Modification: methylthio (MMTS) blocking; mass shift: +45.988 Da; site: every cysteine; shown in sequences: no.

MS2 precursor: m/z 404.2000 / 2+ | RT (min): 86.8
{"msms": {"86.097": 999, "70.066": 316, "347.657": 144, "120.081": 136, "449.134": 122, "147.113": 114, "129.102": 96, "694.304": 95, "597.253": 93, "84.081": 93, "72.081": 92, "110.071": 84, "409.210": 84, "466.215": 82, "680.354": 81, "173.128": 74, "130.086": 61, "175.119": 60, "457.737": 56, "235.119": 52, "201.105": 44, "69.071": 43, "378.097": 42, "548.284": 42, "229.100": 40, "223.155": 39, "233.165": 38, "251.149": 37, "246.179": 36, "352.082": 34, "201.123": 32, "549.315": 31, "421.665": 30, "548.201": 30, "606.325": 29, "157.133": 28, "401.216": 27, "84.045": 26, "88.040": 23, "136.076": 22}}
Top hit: IPMCAVK
Estimated probability: 0.99
Close rivals: -
Monoisotopic mass: 806.3853 Da
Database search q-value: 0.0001
From protein: tRNA (guanine(37)-N(1))-methyltransferase (TRM5, P38793)
Residues: 46-52
Marked peaks:
y1	147.113
y2	246.179
y4	466.215
y5	597.253
y6	694.304
y6^2	347.657
y1-18	129.102
y1-17	130.086
internal-PM-28	201.105
internal-PM	229.100
internal-MCA	352.082
internal-PMC	378.097
internal-PMCA	449.134
internal-PMCAV	548.201
immonium P	70.066
immonium V	72.081
immonium K-17	84.081
immonium L/I	86.097

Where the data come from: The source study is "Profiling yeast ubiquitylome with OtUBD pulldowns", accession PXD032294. In terms of species, the sample is from Saccharomyces cerevisiae. Recorded for this sample: material: whole cell lysate, affinity pulldown eluate; medium: YPD; time: mid-exponential phase. The peptides come from proteins digested with trypsin. The spectra were recorded on Q Exactive.